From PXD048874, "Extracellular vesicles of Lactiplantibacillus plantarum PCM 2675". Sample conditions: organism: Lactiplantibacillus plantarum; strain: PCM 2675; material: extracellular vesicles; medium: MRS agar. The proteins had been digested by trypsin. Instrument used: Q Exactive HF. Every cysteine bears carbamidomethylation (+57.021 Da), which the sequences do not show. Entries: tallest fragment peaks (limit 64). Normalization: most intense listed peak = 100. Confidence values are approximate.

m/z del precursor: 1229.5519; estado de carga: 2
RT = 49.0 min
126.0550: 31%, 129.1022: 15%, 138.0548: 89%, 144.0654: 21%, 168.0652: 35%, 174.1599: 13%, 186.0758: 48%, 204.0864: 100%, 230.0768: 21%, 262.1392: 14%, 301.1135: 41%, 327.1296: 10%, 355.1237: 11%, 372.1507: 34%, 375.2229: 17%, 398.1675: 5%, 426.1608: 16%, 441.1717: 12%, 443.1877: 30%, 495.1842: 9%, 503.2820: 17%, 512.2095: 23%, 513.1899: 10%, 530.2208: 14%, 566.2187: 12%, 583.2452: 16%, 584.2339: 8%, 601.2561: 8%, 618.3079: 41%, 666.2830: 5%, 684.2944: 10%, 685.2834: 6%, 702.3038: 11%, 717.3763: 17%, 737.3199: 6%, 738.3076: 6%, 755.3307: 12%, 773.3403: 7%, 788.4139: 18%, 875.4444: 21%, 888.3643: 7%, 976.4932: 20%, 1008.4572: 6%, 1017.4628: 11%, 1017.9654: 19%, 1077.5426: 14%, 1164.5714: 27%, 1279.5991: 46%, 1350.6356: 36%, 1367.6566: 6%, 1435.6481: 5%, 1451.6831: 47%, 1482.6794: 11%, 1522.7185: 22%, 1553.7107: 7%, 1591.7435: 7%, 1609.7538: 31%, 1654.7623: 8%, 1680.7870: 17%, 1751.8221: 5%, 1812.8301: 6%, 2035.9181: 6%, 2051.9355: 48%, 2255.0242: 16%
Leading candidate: DNAAASATADSTTSAVDQLDK with O-linked sugar of composition HexNAc2 (+406.159 Da) (unlocalised) - 90%
Measured neutral mass: 2457.089 Da
Fragment ions: 129.1022 = y1-H2O, 138.0548 = HexNAc fragment oxonium, 144.0654 = HexNAc fragment oxonium, 168.0652 = HexNAc-2H2O oxonium, 186.0758 = HexNAc-H2O oxonium, 204.0864 = HexNAc oxonium, 230.0768 = b2, 262.1392 = y2, 301.1135 = b3, 355.1237 = b4-NH3, 372.1507 = b4, 375.2229 = y3, 426.1608 = b5-NH3, 443.1877 = b5, 503.2820 = y4, 512.2095 = b6-H2O, 513.1899 = b6-NH3, 530.2208 = b6, 583.2452 = b7-H2O, 584.2339 = b7-NH3, 601.2561 = b7, 618.3079 = y5, 684.2944 = b8-H2O, 685.2834 = b8-NH3, 702.3038 = b8, 717.3763 = y6, 755.3307 = b9-H2O, 773.3403 = b9, 788.4139 = y7, 875.4444 = y8, 888.3643 = b10, 976.4932 = y9, 1077.5426 = y10, 1164.5714 = y11, 1279.5991 = y12, 1350.6356 = y13, 1451.6831 = y14, 1522.7185 = y15, 1591.7435 = y16-H2O, 1609.7538 = y16, 1680.7870 = y17, 1751.8221 = y18, 2051.9355 = Y0, 2255.0242 = Y1